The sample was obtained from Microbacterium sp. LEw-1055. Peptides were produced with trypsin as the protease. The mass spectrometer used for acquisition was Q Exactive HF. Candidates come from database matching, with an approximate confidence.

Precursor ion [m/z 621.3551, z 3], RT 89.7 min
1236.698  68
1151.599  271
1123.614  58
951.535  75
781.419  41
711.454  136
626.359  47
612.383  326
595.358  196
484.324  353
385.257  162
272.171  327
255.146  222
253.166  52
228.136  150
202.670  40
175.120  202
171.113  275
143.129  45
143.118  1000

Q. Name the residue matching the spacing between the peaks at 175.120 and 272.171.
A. Difference 97.051, in line with proline (P) (residue mass 97.053).

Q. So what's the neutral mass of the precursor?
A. 1861.043 Da, obtained as 3 × (m/z − 1.00728).

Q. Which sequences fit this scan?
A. GLADIRPLDAEVQVIPR (confident)

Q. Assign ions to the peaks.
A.
a2	143.118
b2	171.113
y1	175.120
int(VQ)	228.136
y2-NH3	255.146
y2	272.171
y3	385.257
y4	484.324
y5-NH3	595.358
y5	612.383
b6	626.359
y6	711.454
b9	951.535
a11	1123.614
b11	1151.599
y11	1236.698

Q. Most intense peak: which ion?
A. The ion at m/z 143.118 is a2, corresponding to the first 2 residues (GL), charge 1+, minus CO.

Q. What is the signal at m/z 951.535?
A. m/z 951.535, ion b9, the first 9 residues (GLADIRPLD), charge 1+.

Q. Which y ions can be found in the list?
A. y1, y2, y3, y4, y5, y6 and y11.